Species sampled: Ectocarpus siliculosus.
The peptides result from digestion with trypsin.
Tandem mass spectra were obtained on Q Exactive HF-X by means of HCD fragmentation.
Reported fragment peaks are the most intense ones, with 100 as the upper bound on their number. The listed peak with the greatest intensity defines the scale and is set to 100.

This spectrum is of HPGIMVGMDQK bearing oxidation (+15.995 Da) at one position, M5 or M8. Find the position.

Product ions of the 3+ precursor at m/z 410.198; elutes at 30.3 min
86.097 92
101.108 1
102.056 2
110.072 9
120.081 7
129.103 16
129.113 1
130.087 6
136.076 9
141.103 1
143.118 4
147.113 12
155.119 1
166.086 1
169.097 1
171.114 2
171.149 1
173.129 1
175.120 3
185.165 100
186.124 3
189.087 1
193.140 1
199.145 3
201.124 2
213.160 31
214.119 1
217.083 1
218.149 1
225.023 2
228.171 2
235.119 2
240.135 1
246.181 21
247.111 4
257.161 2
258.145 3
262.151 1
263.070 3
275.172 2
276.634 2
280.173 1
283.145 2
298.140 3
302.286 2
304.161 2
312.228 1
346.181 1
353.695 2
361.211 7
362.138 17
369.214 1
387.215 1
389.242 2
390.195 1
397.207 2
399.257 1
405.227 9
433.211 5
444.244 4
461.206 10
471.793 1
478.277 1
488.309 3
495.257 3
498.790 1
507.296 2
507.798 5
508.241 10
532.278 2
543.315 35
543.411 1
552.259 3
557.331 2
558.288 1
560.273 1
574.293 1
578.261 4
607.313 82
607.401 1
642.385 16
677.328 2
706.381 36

There is a fit between b5²⁺ at 276.634, b5 at 552.259 and y5 at 578.261 and M5, and none between b5²⁺ at 276.634, b5 at 552.259 and y5 at 578.261 and M8. So it is M5: HPGIM[Oxidation]VGMDQK.

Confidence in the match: 0.99
Fragment ions: imm L/I at 86.097, y1-H2O at 129.103, y1 at 147.113, b4 at 405.227, imm H at 110.072, y1-NH3 at 130.087, y5 at 578.261, y2-NH3 at 258.145, b5 at 552.259, y2 at 275.172, b2 at 235.119, b5²⁺ at 276.634, y2-H2O at 257.161, y6 at 677.328, b4-H2O at 387.215, imm K at 101.108, y3 at 390.195
Probably mixed in: IVVM[Oxidation]DVK [z=2] - b2 at 213.160, y2 at 246.181, b3 at 312.228, y3 at 361.211, y4 at 508.241, b5 at 574.293, y5 at 607.313, y6 at 706.381